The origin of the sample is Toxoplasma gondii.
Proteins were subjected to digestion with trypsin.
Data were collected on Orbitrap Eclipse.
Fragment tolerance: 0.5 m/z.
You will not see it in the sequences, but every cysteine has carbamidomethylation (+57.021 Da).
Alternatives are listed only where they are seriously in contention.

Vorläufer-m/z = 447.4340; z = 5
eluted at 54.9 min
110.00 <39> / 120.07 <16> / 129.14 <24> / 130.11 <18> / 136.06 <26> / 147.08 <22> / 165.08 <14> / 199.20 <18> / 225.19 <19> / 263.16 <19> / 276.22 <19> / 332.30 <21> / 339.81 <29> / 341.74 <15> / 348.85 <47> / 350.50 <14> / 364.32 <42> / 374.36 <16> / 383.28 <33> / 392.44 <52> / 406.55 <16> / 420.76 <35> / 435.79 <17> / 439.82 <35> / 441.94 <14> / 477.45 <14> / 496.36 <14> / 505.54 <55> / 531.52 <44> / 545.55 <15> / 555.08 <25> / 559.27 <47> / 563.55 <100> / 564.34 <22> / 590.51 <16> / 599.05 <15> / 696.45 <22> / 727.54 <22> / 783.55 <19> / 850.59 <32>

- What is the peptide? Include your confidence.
  1. M[Oxidation]QSNLHILGDVLLSHSSTHK [near certain]

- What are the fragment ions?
  immonium H: 110.00
a1: 120.07
y1-18: 129.14
y1: 147.08
b2: 276.22
y6^2: 348.85
b6^2: 364.32
y7^2: 392.44
b7^2: 420.76
b8^2 or b4: 477.45
y9^2: 505.54
y10^2: 555.08
y5: 559.27
b10^2: 563.55
b5: 590.51
y6: 696.45
b6: 727.54
y7: 783.55

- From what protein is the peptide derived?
  ROP 2 (Q27007), residues 360 to 379; it is shared, with other genes numbering 3.

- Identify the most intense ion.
  Peak m/z 563.55 -> b10^2: the first 10 residues (MQSNLHILGD), charge 2+.

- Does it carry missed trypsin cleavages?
  There are none.